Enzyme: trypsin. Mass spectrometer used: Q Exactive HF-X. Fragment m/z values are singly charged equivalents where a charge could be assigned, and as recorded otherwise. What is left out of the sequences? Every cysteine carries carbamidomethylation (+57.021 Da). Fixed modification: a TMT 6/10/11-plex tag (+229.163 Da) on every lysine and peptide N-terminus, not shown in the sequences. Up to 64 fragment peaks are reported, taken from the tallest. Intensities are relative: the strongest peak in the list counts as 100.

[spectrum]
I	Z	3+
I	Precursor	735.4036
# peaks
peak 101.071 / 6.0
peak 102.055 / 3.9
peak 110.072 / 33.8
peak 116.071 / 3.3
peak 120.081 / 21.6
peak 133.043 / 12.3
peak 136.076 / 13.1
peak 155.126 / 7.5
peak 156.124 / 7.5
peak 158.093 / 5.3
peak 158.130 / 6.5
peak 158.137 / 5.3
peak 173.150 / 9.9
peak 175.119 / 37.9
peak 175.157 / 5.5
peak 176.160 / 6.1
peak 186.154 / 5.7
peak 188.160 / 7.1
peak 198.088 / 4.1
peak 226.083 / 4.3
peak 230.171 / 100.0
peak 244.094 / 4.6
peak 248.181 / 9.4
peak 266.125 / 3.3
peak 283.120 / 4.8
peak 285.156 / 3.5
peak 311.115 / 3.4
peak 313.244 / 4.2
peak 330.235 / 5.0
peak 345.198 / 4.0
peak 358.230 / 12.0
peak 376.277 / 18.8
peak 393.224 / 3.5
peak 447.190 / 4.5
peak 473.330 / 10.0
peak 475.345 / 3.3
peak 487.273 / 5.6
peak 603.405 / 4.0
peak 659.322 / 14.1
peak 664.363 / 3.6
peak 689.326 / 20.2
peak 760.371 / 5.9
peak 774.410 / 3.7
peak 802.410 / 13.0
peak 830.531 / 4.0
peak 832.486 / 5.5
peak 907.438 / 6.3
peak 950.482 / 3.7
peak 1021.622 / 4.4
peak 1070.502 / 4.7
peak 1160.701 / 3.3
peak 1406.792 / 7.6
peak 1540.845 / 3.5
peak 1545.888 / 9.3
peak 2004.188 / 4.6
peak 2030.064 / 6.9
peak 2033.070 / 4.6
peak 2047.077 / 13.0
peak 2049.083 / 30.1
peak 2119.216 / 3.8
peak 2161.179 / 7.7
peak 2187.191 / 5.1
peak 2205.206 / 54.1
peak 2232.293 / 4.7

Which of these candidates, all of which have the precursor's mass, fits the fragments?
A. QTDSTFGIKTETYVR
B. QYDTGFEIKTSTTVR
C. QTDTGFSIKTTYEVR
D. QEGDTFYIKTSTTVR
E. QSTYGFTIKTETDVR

D = QEGDTFYIKTSTTVR. The matched b and y ions number 3 for A, 7 for B, 3 for C, 11 for D and 3 for E.

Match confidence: 99%
Assigned peaks: 101.07 is imm(Q); 102.06 is imm(E); 120.08 is imm(F); 136.08 is imm(Y); 158.09 is y1-NH3; 175.12 is y1; 230.17 is intact tag; 330.24 is a1; 358.23 is b1; 487.27 is b2; 659.32 is b4; 664.36 is y6; 760.37 is b5; 907.44 is b6; 1021.62 is y7; 1070.50 is b7; 1540.85 is b9; 1545.89 is y11